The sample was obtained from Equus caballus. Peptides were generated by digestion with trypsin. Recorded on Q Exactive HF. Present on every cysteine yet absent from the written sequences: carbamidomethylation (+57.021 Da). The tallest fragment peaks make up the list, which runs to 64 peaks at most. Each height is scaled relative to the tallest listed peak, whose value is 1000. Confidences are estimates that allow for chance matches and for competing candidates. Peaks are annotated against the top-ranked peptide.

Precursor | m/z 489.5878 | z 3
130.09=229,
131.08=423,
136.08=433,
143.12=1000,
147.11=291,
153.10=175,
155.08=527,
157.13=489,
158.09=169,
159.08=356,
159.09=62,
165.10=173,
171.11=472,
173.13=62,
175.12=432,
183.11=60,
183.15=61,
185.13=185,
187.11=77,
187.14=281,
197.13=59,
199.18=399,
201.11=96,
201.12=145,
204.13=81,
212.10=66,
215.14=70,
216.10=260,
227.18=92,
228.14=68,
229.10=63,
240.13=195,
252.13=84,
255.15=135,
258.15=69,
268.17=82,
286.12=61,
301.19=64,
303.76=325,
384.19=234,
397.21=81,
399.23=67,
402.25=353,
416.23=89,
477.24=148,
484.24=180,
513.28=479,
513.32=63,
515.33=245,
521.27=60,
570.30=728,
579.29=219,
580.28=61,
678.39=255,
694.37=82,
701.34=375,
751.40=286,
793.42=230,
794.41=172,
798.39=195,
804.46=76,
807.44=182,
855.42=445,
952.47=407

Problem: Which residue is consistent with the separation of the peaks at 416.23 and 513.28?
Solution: The distance between the peaks is 97.05, which fits the residue mass of proline (P), 97.05.

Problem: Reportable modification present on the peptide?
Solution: No, none to report.

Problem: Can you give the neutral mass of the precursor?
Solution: 1465.742 Da; that is (m/z − 1.00728) times 3.

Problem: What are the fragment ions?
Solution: a2+ at 131.08, y1-NH3+ at 158.09, b2+ at 159.08, y3++ at 165.10, y1+ at 175.12, b3+ at 216.10, int(GIS-H2O) at 240.13, int(PGP) at 252.13, y2-NH3+ at 255.15, int(GIS) at 258.15, int(GPM) at 286.12, y4+ at 416.23, y5+ at 513.28, y6+ at 570.30, y7+ at 701.34, y8+ at 798.39, y9+ at 855.42, y10+ at 952.47

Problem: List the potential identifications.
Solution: SAGISVPGPMGPSGPR, confident, 99%